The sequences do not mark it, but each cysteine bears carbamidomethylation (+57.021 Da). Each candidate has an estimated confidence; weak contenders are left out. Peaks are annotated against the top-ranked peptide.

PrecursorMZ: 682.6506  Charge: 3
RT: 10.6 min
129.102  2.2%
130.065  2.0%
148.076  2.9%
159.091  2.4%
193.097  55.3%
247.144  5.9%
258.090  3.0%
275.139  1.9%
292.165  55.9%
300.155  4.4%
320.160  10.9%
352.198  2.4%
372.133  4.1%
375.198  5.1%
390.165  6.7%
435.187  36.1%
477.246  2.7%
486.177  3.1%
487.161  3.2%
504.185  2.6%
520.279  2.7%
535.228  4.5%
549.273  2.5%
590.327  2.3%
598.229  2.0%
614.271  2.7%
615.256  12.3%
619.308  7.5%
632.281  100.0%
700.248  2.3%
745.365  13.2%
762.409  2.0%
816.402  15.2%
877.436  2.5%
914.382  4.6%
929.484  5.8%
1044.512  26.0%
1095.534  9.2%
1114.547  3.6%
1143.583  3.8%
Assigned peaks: 477.246 [y4+]; 590.327 [y5+ +L]; 762.409 [y7+ +TA]; 877.436 [y8+ +D]; 352.198 [b3+ +TLH]; 914.382 [b7+]; 129.102 [y1-H2O+]; 1114.547 [y11-H2O+]; 159.091 [immonium W]
Best hit: TLHCTWDPGTDTALGWSK - very likely
Modified residues: only the fixed ones
Elemental formula: C90H132N24O29S
Error: -0.6 ppm
Explained intensity: 6%
Backbone bonds with an ion: 6 of 17
Neutral mass: 2044.930 Da

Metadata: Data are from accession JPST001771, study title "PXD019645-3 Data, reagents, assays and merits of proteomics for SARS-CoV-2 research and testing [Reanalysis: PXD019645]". Experimental condition: material: cells. The protein sample was treated with trypsin for digestion. MS used: Orbitrap Fusion Lumos.